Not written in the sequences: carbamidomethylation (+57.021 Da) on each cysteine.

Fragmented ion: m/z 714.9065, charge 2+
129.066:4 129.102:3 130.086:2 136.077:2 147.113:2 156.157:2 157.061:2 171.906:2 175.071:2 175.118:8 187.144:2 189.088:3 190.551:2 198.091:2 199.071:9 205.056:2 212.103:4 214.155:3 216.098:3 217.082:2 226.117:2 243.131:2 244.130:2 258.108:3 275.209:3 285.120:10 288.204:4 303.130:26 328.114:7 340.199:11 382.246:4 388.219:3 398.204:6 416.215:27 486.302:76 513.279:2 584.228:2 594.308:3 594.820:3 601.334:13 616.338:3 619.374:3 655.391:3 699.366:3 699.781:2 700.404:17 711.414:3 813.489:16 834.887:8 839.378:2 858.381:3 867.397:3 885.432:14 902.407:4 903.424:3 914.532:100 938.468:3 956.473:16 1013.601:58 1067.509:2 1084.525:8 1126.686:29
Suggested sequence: SSQLVTLVDPNKK (99%)
Modifications: none; Chemical formula: C62H109N17O21; Precursor error: +0.0 ppm; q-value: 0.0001; Source protein: NADH-cytochrome b5 reductase (LOC113508463, A0A7E5X2B7); Measured neutral mass: 1427.798 Da; Order not fixed by the main ion series: P10-N11
Assigned peaks:
- 914.532: y8
- 486.302: y4
- 1013.601: y9
- 1126.686: y10
- 416.215: b4
- 303.130: b3
- 700.404: y6
- 813.489: y7
- 601.334: y5
- 340.199: internal-PNK
- 285.120: b3-H2O
- 398.204: b4-H2O
- 212.103: internal-PN
- 216.098: internal-SQ
- 129.102: y1-H2O
- 275.209: y2
- 388.219: a4
- 711.414: b7-H2O
- 616.338: b6
- 175.071: b2
- 147.113: y1
- 157.061: b2-H2O
- 130.086: y1-NH3

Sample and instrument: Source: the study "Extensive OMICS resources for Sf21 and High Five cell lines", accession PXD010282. Organisms in this study: Spodoptera frugiperda and Trichoplusia ni. Experimental condition: strain: High Five; material: cells; extract: tryptic peptides, high pH reversed-phase prefractionated; method: MaxQuant Andromeda peak list, HCD FTMS. The digest was prepared with trypsin. Processing: isotope clusters collapsed and converted to charge 1; other peaks left as measured.